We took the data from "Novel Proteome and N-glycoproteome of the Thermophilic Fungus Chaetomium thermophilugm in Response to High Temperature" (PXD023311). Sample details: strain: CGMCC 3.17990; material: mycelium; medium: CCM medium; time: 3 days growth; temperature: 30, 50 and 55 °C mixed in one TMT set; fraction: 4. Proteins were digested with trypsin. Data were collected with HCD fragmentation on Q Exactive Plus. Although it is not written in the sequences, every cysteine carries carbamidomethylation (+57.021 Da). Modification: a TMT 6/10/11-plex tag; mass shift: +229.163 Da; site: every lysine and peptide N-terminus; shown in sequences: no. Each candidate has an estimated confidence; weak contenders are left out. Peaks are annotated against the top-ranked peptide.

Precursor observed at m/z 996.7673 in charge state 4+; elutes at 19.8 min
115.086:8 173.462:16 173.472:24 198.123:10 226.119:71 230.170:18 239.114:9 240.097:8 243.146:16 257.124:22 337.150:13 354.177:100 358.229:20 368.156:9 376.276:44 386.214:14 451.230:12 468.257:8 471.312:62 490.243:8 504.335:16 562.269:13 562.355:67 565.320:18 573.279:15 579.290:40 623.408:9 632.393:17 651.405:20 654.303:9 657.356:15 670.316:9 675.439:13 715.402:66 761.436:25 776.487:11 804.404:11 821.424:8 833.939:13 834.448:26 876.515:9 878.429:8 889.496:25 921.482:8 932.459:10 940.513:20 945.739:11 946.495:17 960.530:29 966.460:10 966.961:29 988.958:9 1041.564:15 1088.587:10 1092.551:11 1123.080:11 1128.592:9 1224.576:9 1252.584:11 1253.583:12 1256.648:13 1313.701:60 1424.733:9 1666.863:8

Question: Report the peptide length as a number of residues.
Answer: Residues: 30.

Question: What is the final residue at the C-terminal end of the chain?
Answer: Lysine, i.e. K.

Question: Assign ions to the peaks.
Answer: 354.177 (internal PQQ), 715.402 (b4), 471.312 (b2), 1313.701 (y9), 376.276 (y1), 579.290 (internal PQQPQ), 960.530 (y6), 889.496 (y5), 761.436 (y4), 358.229 (b1), 651.405 (b4-CH4SO), 940.513 (b6), 230.170 (intact tag), 632.393 (y3), 946.495 (y14++), 504.335 (y2), 1041.564 (b7), 657.356 (y9++), 833.939 (y12++), 1256.648 (b9), 451.230 (internal PQQP), 1123.080 (y17++), 1088.587 (y7), 1128.592 (b8), 670.316 (internal PQTSQQ), 1424.733 (y10-NH3), 876.515 (b6-CH4SO), 1666.863 (y12)

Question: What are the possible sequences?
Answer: QLPM[+15.9949]PQTSQQQQVPQQPQPQQPQQAQEQQK
ID confidence: very high

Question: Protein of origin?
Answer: ATP-dependent RNA helicase DHH1 (CTHT_0018310, G0S2S5, Chaetomium thermophilum), residues 438 to 467.

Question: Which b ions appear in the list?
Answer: b1, b2, b4, b6, b7, b8 and b9.

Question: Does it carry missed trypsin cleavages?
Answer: Zero missed sites.

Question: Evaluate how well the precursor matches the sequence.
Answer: Calculated m/z: 996.7654; error: +1.9 ppm.